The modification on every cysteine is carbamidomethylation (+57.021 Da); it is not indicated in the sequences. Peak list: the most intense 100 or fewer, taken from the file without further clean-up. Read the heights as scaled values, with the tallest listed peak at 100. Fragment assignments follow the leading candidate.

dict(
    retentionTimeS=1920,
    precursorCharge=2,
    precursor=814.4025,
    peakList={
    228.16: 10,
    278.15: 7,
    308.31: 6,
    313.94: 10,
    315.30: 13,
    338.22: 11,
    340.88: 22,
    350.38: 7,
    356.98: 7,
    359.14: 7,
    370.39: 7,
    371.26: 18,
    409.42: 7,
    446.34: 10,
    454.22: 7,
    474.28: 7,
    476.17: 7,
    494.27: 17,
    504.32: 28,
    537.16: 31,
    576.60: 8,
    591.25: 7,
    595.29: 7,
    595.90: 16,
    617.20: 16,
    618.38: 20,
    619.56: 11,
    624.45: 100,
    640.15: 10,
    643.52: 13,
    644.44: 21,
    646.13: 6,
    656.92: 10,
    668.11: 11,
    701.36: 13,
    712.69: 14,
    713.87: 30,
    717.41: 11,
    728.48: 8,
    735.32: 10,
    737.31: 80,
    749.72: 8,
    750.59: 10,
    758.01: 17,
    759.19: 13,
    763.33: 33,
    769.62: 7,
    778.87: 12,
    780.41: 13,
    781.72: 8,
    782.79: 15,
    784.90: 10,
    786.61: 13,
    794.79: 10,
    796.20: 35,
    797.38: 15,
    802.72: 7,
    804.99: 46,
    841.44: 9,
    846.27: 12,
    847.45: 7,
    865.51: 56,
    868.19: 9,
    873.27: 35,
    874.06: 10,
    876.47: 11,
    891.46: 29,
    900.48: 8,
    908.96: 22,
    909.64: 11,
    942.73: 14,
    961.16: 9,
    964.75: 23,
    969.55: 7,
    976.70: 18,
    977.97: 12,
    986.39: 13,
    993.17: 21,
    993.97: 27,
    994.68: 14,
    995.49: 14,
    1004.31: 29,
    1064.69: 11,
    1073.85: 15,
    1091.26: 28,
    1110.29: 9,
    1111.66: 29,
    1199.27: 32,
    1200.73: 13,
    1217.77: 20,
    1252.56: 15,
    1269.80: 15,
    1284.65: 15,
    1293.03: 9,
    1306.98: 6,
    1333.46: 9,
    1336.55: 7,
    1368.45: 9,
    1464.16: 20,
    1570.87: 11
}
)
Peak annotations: b(3) = 359.14; a(4) = 494.27; y(4) = 537.16; b(5)-H2O = 617.20; b(5)-NH3 = 618.38; b(5)-NH3 isotope = 619.56; y(5) = 624.45; a(6) = 735.32; y(6) = 737.31; b(6) = 763.33; precursor-H2O(2+) = 804.99; y(8) = 865.51; b(8)-H2O = 873.27; b(8) = 891.46; b(9)-H2O = 986.39; b(9) = 1004.31; y(11)-NH3 = 1252.56; y(11) = 1269.80; b(12)-NH3 = 1336.55
Ranked matches: {"ETQYLQGAISDFQK": 0.99}
Mods: none
Mass error: +0.9 ppm
Matched intensity: 35%

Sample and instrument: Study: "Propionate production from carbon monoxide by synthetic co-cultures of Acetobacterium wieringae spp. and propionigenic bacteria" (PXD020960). Organisms in this study: Acetobacterium wieringae and Anaerotignum neopropionicum DSM 3847. Cell pellets lysed in SDS buffer with sonication; 60 µg protein run shortly on SDS-PAGE, lane cut into four slices, reduced, alkylated, in-gel trypsin digested, C18 cleanup; nanoLC C18 reversed phase, LTQ-Orbitrap XL positive mode, data-dependent CID MS/MS, label-free quantitation. Conditions of this sample: strain: Acetobacterium wieringae strain JM + Anaerotignum neopropionicum DSM 3847; material: cell pellet; treatment: carbon monoxide with 20 mM acetate; medium: basal medium with 1 mM formate, 0.1 g/L yeast extract, 20 mM acetate, CO/N2/CO2 (50:30:20) headspace; time: day 4; extract: SDS lysate, in-gel trypsin digest; fraction: gel slice 1. The proteins underwent trypsin digestion. Fragmentation used: CID. The fragment scans are low resolution (about ±0.5 m/z).